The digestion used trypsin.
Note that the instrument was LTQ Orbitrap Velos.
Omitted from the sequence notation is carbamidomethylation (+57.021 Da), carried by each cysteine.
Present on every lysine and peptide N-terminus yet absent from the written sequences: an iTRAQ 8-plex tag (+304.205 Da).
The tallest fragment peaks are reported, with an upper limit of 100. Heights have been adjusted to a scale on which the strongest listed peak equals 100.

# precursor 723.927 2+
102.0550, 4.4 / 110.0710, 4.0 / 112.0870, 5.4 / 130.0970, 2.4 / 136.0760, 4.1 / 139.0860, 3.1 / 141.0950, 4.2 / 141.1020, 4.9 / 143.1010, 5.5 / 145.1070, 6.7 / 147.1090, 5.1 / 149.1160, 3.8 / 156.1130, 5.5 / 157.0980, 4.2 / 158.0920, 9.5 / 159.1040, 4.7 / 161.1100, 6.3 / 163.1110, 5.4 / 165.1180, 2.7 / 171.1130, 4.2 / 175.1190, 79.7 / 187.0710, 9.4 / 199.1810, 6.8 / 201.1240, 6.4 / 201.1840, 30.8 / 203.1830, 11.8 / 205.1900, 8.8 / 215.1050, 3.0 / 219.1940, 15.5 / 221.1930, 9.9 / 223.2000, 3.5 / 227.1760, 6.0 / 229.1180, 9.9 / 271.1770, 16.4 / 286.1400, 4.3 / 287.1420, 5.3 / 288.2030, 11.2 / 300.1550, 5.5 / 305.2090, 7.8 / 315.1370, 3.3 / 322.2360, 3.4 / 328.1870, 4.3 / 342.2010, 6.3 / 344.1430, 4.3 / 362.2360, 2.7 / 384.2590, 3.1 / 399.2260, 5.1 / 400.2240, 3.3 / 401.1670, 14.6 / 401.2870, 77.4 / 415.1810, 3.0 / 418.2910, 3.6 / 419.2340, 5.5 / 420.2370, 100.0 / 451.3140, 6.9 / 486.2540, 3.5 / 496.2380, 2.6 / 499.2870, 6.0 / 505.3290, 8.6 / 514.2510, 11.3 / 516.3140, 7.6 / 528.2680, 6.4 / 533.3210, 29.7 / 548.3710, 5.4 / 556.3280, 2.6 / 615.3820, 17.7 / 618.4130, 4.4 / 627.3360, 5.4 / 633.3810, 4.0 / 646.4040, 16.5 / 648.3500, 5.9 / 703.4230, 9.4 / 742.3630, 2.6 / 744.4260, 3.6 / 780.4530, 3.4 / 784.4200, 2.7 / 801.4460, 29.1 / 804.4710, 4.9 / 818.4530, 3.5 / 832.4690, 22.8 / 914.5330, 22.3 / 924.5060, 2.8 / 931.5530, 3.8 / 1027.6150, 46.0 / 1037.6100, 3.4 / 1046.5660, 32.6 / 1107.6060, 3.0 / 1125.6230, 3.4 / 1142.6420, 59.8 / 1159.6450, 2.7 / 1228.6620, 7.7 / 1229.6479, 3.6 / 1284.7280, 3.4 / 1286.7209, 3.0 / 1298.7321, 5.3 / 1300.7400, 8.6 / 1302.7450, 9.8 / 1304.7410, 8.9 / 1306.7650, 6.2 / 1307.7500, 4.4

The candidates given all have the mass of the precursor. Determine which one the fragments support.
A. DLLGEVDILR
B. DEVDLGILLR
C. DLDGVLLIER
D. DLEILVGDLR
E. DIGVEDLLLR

The answer is A.

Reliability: 0.99
Peak assignments:
102.0550 → immonium E
112.0870 → immonium R-NH3
158.0920 → y(1)-NH3
171.1130 → LG internal
175.1190 → y(1)
187.0710 → GE internal
199.1810 → LL-CO internal
201.1240 → EV-CO internal
227.1760 → LL internal
229.1180 → EV internal
271.1770 → y(2)-NH3
286.1400 → GEV internal
288.2030 → y(2)
300.1550 → LGE internal
328.1870 → VDI internal
342.2010 → DIL internal
344.1430 → EVD internal
384.2590 → y(3)-NH3
399.2260 → LGEV internal
401.1670 → GEVD internal
401.2870 → y(3)
420.2370 → b(1)
499.2870 → y(4)-NH3
505.3290 → a(2)
516.3140 → y(4)
533.3210 → b(2)
615.3820 → y(5)
618.4130 → a(3)
646.4040 → b(3)
703.4230 → b(4)
744.4260 → y(6)
784.4200 → y(7)-NH3
801.4460 → y(7)
804.4710 → a(5)
832.4690 → b(5)
914.5330 → y(8)
1027.6150 → y(9)
1046.5660 → b(7)
1159.6450 → b(8)